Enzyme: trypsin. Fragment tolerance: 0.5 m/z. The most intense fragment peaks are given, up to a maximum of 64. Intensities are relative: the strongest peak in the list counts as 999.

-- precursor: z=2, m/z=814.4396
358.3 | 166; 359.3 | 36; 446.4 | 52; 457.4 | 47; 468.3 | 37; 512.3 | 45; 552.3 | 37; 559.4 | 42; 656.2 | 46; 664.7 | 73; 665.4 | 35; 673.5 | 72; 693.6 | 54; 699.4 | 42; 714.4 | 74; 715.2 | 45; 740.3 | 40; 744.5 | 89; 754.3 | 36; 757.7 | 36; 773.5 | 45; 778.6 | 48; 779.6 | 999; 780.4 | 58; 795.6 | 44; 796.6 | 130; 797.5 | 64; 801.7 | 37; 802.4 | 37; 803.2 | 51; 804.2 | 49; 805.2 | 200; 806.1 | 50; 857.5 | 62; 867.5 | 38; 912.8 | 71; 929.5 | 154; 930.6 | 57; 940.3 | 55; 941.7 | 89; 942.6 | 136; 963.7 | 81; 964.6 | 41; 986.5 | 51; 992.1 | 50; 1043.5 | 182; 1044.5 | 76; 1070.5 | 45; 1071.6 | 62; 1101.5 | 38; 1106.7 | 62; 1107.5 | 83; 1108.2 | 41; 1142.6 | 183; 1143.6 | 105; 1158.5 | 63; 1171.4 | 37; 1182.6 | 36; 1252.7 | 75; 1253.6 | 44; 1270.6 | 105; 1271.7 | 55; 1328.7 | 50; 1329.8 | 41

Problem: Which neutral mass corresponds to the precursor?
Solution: From (m/z − 1.00728) × 2 we get 1626.865 Da.

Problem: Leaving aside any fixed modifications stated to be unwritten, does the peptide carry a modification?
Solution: None.

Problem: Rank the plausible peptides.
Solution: IENLGDELANLSALR
Match confidence: firm, 99%
Close rivals: none

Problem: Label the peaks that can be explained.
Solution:
- y4, 446.4
- y5, 559.4
- y6, 673.5
- y7, 744.5
- b7-NH3, 754.3
- precursor-H2O++, 805.2
- y8, 857.5
- b8-NH3, 867.5
- y9, 986.5
- y10, 1101.5
- y11, 1158.5
- b11, 1182.6
- b12-NH3, 1252.7

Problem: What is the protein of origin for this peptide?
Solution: Gelsolin-like domain-containing protein (A0A8W8LSP6), residues 68 to 82; the same sequence is also encoded elsewhere (other genes: 2).

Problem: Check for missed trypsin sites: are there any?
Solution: It has none.